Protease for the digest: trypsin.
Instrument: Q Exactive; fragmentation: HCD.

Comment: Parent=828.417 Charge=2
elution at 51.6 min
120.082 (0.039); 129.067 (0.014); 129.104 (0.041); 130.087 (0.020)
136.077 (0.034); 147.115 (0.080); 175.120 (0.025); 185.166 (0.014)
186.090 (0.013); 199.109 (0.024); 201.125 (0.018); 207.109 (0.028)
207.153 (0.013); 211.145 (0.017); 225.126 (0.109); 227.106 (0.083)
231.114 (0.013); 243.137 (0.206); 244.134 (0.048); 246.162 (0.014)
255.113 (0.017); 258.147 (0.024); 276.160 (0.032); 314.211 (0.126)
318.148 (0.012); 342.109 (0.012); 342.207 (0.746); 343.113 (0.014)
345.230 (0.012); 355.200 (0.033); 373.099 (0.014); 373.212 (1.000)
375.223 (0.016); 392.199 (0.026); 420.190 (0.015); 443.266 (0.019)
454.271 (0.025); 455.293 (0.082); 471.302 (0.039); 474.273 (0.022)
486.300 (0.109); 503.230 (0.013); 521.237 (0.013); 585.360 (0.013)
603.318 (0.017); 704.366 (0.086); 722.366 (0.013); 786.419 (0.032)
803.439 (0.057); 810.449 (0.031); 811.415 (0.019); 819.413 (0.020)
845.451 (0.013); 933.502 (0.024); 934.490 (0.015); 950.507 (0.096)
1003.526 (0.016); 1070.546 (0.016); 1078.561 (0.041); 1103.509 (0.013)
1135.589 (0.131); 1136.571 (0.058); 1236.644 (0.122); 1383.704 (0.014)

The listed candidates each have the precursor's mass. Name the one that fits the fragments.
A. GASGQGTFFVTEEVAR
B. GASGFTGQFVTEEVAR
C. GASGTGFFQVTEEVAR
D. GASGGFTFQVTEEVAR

B fits best.

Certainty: secure
Fragment ions:
1135.59 → y10
1236.64 → y11
950.51 → y8
704.37 → y6
803.44 → y7
1078.56 → y9
120.08 → immonium F
786.42 → y7-NH3
392.20 → a5
175.12 → y1
474.27 → y4
819.41 → p-H2O^2+
255.11 → b4-H2O
603.32 → y5
420.19 → b5
129.07 → b2
1383.70 → y12
246.16 → y2
503.23 → b6-H2O
521.24 → b6
345.23 → y3